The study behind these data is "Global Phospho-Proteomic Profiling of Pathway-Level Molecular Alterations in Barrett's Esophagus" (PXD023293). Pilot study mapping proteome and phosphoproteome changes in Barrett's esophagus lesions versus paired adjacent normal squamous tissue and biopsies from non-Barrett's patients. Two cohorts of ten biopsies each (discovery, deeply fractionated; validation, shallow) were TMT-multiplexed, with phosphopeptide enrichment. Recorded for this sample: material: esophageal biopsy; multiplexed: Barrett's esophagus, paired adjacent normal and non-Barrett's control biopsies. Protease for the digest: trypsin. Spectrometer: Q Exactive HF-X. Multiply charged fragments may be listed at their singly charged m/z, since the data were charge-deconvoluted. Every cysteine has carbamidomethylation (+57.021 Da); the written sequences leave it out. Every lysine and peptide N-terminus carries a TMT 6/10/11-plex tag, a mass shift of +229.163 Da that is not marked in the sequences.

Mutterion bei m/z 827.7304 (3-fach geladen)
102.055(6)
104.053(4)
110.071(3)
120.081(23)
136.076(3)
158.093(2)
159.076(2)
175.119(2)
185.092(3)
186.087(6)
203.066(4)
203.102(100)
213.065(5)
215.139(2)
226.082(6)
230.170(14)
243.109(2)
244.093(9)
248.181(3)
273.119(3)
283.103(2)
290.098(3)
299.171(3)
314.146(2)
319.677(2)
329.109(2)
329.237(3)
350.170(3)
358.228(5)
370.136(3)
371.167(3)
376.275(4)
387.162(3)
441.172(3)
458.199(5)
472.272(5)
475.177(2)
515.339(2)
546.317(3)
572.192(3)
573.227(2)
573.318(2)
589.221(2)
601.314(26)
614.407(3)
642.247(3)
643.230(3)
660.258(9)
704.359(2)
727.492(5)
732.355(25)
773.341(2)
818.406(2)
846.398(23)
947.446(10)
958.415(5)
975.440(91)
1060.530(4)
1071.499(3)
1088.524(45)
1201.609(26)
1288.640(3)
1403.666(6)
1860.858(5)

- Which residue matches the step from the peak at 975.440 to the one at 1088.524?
  The two peaks differ by 113.084; this matches leucine or isoleucine (L/I), residue mass 113.084.

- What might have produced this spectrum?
  QNEMNELISDSGQNAITGFPS
Match confidence: 0.99

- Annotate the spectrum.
  203.102 (y2) | 975.440 (b6) | 1088.524 (b7) | 1201.609 (b8) | 601.314 (b3) | 732.355 (b4) | 846.398 (b5) | 120.081 (immonium F) | 230.170 (intact tag) | 947.446 (a6) | 244.093 (internal-NE) | 1403.666 (b10) | 226.082 (internal-NE-H2O) | 186.087 (internal-GQ) | 102.055 (immonium E) | 958.415 (b6-NH3) | 358.228 (b1) | 472.272 (b2) | 1860.858 (b15) | 1060.530 (a7) | 104.053 (immonium M) | 203.066 (internal-SD) | 371.167 (internal-GQNA) | 273.119 (internal-SGQ) | 1288.640 (b9) | 1071.499 (b7-NH3) | 387.162 (internal-SGQN) | 185.092 (y2-H2O) | 299.171 (internal-NAI) | 290.098 (internal-SDS) | 350.170 (y3) | 314.146 (internal-QNA) | 573.318 (a3) | 215.139 (internal-IT) | 818.406 (a5) | 243.109 (internal-QN) | 704.359 (a4) | 158.093 (internal-GQ-CO) | 159.076 (internal-TG)